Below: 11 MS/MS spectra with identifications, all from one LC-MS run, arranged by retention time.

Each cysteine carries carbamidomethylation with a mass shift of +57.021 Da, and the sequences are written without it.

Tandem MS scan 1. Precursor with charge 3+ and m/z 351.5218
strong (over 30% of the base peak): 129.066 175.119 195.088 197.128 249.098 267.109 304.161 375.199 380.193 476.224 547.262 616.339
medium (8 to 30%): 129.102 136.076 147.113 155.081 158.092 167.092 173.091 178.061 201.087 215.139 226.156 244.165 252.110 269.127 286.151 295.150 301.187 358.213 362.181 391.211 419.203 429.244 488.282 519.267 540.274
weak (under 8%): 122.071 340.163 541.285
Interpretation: EIGHGALAER
Assignment confidence: 95%
Alternative assignments: ELGHGALAER - 5%
The sequence fits with Ile and with Leu.
Modified residues: none; Theoretical neutral mass: 1051.5411 Da; Mass error: +2.4 ppm; Share of listed intensity explained: 57%
Annotated peaks for the first candidate:
ion	m/z
y1+	175.119
y2+	304.161
y3+	375.199
y4+	488.282
y6+	616.339
y1-NH3+	158.092
y2-H2O+	286.151
b4-H2O+	419.203
b5-H2O+	476.224
b6-H2O+	547.262
a2+	215.139
GA internal	129.066
GH-CO internal	167.092
AE-CO internal	173.091
GH internal	195.088
AE internal	201.087
GHG internal	252.110

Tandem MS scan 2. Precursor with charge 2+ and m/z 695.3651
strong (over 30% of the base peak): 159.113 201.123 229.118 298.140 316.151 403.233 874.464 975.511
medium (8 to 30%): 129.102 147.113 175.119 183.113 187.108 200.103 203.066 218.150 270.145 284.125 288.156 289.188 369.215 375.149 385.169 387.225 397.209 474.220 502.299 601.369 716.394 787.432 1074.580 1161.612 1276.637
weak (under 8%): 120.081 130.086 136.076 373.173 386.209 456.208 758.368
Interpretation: IDSVTSADVVNAAK
Assignment confidence: 99%
Modified residues: none; Theoretical neutral mass: 1388.7147 Da; Mass error: +0.7 ppm; Share of listed intensity explained: 84%
Annotated peaks:
ion	m/z
y1+	147.113
y2+	218.150
y3+	289.188
y4+	403.233
y5+	502.299
y6+	601.369
y7+	716.394
y8+	787.432
y9+	874.464
y10+	975.511
y11+	1074.580
y12+	1161.612
y13+	1276.637
b2+	229.118
b3+	316.151
y1-H2O+	129.102
y1-NH3+	130.086
b3-H2O+	298.140
b4-H2O+	397.209
a2+	201.123
a3+	288.156
SV-CO internal	159.113
SV internal	187.108
DS internal	203.066
SADV internal	373.173
TSAD internal	375.149

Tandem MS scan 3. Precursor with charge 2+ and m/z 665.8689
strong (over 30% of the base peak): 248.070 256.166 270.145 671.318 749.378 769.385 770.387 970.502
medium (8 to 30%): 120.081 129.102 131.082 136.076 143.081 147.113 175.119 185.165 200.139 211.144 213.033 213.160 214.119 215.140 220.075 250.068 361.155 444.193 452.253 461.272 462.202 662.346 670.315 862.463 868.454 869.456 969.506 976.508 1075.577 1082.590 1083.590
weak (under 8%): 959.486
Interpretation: AAIVNISSNGGSIK
Assignment confidence: 99%
Modified residues: none; Theoretical neutral mass: 1329.7252 Da; Mass error: -1.5 ppm; Share of listed intensity explained: 28%
Annotated peaks:
ion	m/z
y1+	147.113
y5+	461.272
y7+	662.346
y8+	749.378
y9+	862.463
y10+	976.508
y11+	1075.577
b2+	143.081
b3+	256.166
y1-H2O+	129.102
y10-NH3+	959.486
b5-NH3+	452.253
Likely co-fragmented peptide: SCLTVVSTSGYR/2 at m/z 665.33, with y1+ 175.119, b2+ 248.070, b3+ 361.155, b4+ 462.202, y6+ 670.315, y7+ 769.385, y8+ 868.454, y9+ 969.506, y10+ 1082.590

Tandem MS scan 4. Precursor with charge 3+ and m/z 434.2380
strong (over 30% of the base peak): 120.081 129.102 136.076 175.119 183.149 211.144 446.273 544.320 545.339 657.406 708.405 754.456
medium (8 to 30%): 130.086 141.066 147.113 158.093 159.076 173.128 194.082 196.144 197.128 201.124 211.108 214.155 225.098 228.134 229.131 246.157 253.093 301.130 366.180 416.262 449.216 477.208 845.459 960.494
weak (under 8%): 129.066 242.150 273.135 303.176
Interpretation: VQIDHYVSIAR
Assignment confidence: 99%
Modified residues: none; Theoretical neutral mass: 1299.6935 Da; Mass error: -1.0 ppm; Share of listed intensity explained: 39%
Annotated peaks:
ion	m/z
y1+	175.119
y2+	246.157
y4+	446.273
y5+	545.339
y6+	708.405
y7+	845.459
y8+	960.494
b2+	228.134
y1-NH3+	158.093
y2-NH3+	229.131
b2-NH3+	211.108
IDH internal	366.180
Y immonium	136.076

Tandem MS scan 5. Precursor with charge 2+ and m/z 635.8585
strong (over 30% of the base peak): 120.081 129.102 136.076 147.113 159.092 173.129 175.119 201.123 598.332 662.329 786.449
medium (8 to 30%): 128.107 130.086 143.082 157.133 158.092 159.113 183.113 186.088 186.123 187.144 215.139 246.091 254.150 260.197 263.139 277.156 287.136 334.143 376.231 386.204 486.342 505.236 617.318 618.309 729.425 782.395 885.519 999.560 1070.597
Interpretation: VTANVGQDVVLR
Assignment confidence: 99%
Modified residues: none; Theoretical neutral mass: 1269.7041 Da; Mass error: -1.3 ppm; Share of listed intensity explained: 45%
Annotated peaks:
ion	m/z
y1+	175.119
y4+	486.342
y6+	729.425
y7+	786.449
y8+	885.519
y9+	999.560
y10+	1070.597
b2+	201.123
b4+	386.204
y1-NH3+	158.092
b2-H2O+	183.113
b3-H2O+	254.150
a2+	173.129
AN internal	186.088
TAN internal	287.136

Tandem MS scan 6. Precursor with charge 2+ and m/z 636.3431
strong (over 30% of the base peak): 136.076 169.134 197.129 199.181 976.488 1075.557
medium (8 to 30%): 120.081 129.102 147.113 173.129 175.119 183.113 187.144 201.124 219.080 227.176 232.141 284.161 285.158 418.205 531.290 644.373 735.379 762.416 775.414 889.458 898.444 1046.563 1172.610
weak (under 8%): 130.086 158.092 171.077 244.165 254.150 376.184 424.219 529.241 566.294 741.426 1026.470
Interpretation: VPVSNMILGEGR
Assignment confidence: 99%
Modified residues: none; Theoretical neutral mass: 1270.6704 Da; Mass error: +1.0 ppm; Share of listed intensity explained: 59%
Annotated peaks:
ion	m/z
y1+	175.119
y2+	232.141
y4+	418.205
y5+	531.290
y6+	644.373
y7+	775.414
y8+	889.458
y9+	976.488
y10+	1075.557
y11+	1172.610
b2+	197.129
y1-NH3+	158.092
a2+	169.134
PVS internal	284.161
PVSNM internal	529.241
Likely co-fragmented peptide: IIGGGLPVAAYGGK/2 at m/z 636.87, with y1+ 147.113, b2+ 227.176, y4+ 424.219, y6+ 566.294, y8+ 762.416, y12+ 1046.563

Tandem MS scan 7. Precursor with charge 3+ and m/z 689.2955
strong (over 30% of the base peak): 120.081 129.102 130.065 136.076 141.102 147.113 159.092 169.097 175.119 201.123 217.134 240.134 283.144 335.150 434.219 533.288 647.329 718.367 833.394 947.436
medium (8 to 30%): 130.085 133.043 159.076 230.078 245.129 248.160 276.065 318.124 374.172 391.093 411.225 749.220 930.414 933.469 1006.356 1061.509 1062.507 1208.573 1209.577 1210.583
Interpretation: GTVCDDGWDINDANVVCR
Assignment confidence: 99%
Modified residues: only the fixed ones; Theoretical neutral mass: 2064.8629 Da; Mass error: +0.8 ppm; Share of listed intensity explained: 43%
Annotated peaks:
ion	m/z
y1+	175.119
y2+	335.150
y3+	434.219
y4+	533.288
y5+	647.329
y6+	718.367
y7+	833.394
y8+	947.436
b2+	159.076
b9+	1006.356
y2-NH3+	318.124
y8-NH3+	930.414
b3-H2O+	240.134
CDD internal	391.093
C(cam) immonium	133.043
W immonium	159.092

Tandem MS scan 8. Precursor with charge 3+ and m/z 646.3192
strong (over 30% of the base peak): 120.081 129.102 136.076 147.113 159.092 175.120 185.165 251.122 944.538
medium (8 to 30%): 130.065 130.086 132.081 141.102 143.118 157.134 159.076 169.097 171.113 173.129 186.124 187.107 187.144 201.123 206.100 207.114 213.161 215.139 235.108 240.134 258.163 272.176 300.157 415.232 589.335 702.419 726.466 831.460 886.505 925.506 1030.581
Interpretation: MFDANNDGKLELTELAR
Assignment confidence: 90%
Modified residues: none; Theoretical neutral mass: 1935.9360 Da; Mass error: -0.1 ppm; Share of listed intensity explained: 25%
Annotated peaks:
ion	m/z
y1+	175.120
y5+	589.335
y6+	702.419
y7+	831.460
y8+	944.538
a2+	251.122
F immonium	120.081

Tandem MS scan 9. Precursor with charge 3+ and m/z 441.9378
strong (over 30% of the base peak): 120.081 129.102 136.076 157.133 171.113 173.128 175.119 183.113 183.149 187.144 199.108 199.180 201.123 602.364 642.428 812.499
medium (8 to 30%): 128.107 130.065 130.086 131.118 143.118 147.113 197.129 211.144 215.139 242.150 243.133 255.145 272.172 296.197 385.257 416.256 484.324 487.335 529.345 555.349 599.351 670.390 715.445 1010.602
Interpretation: KLEAIVADVLPR
Assignment confidence: 90%
Modified residues: none; Theoretical neutral mass: 1322.7922 Da; Mass error: -0.5 ppm; Share of listed intensity explained: 15%
Annotated peaks:
ion	m/z
y1+	175.119
y2+	272.172
y3+	385.257
y4+	484.324
y5+	599.351
y6+	670.390
b5+	555.349
y2-NH3+	255.145

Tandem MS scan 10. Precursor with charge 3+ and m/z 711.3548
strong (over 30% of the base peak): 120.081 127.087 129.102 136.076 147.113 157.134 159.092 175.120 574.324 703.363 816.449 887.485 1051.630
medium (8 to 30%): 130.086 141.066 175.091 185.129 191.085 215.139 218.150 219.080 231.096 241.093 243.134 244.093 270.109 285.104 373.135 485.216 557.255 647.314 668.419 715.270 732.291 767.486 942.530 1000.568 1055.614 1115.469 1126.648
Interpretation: WNTDNTLGTEIAIEDQIAK
Assignment confidence: 90%
Modified residues: none; Theoretical neutral mass: 2131.0433 Da; Mass error: -0.4 ppm; Share of listed intensity explained: 59%
Annotated peaks:
ion	m/z
y1+	147.113
y2+	218.150
y5+	574.324
y6+	703.363
y7+	816.449
y8+	887.485
y9+	1000.568
b6+	732.291
y1-H2O+	129.102
y1-NH3+	130.086
b6-NH3+	715.270
b10-NH3+	1115.469
IA-CO internal	157.134
IA internal	185.129
TL internal	215.139
TE internal	231.096
EI internal	243.134
DQ internal	244.093
EDQ internal	373.135
W immonium	159.092

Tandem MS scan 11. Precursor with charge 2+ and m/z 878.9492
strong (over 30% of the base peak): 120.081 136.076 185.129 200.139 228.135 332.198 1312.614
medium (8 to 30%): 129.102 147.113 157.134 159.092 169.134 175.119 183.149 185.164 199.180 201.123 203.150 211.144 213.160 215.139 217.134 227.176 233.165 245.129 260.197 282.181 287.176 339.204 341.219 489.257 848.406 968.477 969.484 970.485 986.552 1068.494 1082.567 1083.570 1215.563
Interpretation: IAFLPFGYLMDQWR
Assignment confidence: 99%
Modified residues: none; Theoretical neutral mass: 1755.8807 Da; Mass error: +1.8 ppm; Share of listed intensity explained: 55%
Annotated peaks:
ion	m/z
y1+	175.119
y3+	489.257
y6+	848.406
y8+	1068.494
y9+	1215.563
y10+	1312.614
b2+	185.129
b3+	332.198
a2+	157.134
LP-CO internal	183.149
LP internal	211.144
PF-CO internal	217.134
PF internal	245.129
F immonium	120.081
Y immonium	136.076
W immonium	159.092

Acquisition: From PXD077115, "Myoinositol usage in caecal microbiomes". Sample from Gallus gallus. Culture cell pellets washed in PBS, lysed in SDS buffer, SDS-PAGE with in-gel trypsin digestion, C18 stage-tip cleanup; label-free LC-MS/MS on Orbitrap; protein-SIP analysis with Sipros4. Recorded for this sample: material: enrichment culture cell pellet from caecal digesta; treatment: 13C-labelled myo-inositol, 1 mM; dose: 1 mM; time: 8 hour incubation; medium: anaerobic minimal medium, 39 °C. The digest was prepared with trypsin. Fragmentation was carried out by HCD, with Q Exactive HF as the instrument.